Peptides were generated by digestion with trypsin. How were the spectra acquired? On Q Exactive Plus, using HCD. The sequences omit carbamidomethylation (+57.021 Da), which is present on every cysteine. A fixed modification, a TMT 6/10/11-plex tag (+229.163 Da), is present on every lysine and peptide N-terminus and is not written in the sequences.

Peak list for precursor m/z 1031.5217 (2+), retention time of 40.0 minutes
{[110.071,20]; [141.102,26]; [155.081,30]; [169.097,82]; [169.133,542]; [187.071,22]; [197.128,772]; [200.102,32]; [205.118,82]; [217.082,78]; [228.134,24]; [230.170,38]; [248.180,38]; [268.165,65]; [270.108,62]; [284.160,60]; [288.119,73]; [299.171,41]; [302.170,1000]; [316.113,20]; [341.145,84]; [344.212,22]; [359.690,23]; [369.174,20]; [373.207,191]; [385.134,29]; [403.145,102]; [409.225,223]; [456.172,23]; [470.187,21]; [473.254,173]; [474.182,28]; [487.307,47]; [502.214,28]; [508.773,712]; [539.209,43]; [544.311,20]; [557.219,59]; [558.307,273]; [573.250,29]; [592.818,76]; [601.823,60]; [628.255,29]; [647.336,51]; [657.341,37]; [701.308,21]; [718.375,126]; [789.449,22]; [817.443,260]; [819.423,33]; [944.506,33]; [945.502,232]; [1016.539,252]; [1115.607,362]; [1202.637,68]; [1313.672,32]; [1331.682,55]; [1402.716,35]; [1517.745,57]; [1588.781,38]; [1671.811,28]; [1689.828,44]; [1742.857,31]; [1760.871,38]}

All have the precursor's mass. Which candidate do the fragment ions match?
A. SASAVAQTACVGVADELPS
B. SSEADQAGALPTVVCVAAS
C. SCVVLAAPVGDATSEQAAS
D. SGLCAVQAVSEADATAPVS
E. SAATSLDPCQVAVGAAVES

D; SGLCAVQAVSEADATAPVS. Series b and y, matched ions: 2 for A, 1 for B, 0 for C, 17 for D and 0 for E.

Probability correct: 0.99
Explained peaks:
302.17,y3
197.13,int(PV)
169.13,int(PV-CO)
1115.61,b9
817.44,b6
1016.54,b8
945.50,b7
373.21,y4
718.38,b5
403.15,int(SEAD)
169.10,int(AP)
205.12,y2
217.08,int(SE)
288.12,int(SEA)
1202.64,b10
268.17,int(APV)
270.11,int(SEA-H2O)
284.16,y3-H2O
1517.75,b13
1331.68,b11
647.34,b4
487.31,b3
1689.83,b15
299.17,int(AVQ)
1588.78,b14
230.17,tag ion
1760.87,b16
1402.72,b12
1313.67,b11-H2O
200.10,int(QA)
1742.86,b16-H2O
1671.81,b15-H2O
141.10,int(AP-CO)
228.13,int(VQ)
187.07,int(AD)
789.45,a6
316.11,int(EAD)